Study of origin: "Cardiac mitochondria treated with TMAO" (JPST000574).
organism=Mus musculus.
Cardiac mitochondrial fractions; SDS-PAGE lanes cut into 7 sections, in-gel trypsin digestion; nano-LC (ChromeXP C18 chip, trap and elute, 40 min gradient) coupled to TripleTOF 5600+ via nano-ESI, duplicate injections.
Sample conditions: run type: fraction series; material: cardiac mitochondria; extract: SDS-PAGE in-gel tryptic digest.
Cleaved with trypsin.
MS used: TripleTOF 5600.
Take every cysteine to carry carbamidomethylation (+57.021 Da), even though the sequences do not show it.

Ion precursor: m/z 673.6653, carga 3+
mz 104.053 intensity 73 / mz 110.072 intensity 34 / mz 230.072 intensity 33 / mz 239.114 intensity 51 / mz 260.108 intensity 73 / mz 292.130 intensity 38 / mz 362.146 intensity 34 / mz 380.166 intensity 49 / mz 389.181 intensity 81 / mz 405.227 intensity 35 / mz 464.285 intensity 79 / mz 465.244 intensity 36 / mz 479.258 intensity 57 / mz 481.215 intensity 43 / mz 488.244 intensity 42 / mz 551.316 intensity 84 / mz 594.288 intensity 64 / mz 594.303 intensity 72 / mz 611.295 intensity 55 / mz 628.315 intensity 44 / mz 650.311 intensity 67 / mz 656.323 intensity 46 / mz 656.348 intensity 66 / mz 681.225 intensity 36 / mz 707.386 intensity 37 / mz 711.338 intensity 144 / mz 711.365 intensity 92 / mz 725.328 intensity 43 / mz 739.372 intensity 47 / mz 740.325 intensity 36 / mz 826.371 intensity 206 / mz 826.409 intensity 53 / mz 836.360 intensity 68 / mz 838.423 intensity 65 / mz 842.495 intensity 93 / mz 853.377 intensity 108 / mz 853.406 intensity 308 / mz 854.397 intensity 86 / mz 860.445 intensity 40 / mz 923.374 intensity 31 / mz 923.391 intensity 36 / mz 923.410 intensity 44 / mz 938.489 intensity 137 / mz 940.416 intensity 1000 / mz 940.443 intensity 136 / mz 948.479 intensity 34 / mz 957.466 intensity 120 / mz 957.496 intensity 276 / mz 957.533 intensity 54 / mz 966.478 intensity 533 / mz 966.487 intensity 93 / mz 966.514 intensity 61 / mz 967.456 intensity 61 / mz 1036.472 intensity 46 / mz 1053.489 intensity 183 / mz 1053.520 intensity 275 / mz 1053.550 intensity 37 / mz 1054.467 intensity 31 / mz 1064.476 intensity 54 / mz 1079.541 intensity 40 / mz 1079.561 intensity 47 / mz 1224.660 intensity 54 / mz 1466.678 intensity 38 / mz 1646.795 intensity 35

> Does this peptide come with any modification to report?
No, none.

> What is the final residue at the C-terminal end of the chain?
The residue is lysine (K).

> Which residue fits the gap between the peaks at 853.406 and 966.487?
Delta = 113.081; match: leucine or isoleucine (L/I) (residue mass 113.084).

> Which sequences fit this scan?
GAMITHQNIINDCSGFIK (0.99)

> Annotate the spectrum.
- 104.053: immonium M
- 110.072: immonium H
- 239.114: internal TH
- 260.108: b(3)
- 292.130: internal SGF
- 380.166: internal HQN
- 464.285: y(4)
- 481.215: internal THQN
- 551.316: y(5)
- 611.295: b(6)
- 711.338: y(6)
- 826.371: y(7)
- 836.360: b(8)-NH3
- 853.406: b(8)
- 923.391: y(8)-NH3
- 938.489: a(9)
- 940.416: y(8)
- 948.479: b(9)-H2O
- 966.487: b(9)
- 1036.472: y(9)-NH3
- 1053.489: y(9)
- 1079.561: b(10)
- 1646.795: y(14)

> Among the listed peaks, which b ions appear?
b3, b6, b8, b9 and b10.

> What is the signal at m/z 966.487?
That's b(9) at m/z 966.487, in other words the first 9 residues (GAMITHQNI), charge 1+.